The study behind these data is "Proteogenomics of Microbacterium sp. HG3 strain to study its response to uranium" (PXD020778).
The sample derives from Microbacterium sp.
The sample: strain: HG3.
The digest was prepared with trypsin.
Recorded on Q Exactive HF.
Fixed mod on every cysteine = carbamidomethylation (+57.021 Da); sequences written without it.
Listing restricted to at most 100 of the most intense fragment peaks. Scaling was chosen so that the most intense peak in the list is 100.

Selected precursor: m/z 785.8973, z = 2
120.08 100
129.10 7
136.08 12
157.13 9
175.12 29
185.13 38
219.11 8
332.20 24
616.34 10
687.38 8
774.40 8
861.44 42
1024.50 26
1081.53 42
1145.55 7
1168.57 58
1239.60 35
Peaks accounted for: 175.12: y1 +R, 616.34: y5, 687.38: y6 +A, 774.40: y7 +S, 861.44: y8 +S, 1024.50: y9 +Y, 1081.53: y10 +G, 1168.57: y11 +S, 1239.60: y12 +A, 185.13: b2 +LA, 332.20: b3 +F, 157.13: a2, 219.11: int. AF, 120.08: imm(F), 136.08: imm(Y)
Suggested sequence: LAFASGYSSAALQER
ID confidence: 0.99
Modifications: none | Theoretical neutral mass: 1569.7787 Da | Precursor mass error: +0.8 ppm | Matched intensity: 97% | Backbone bonds with an ion: 10 of 14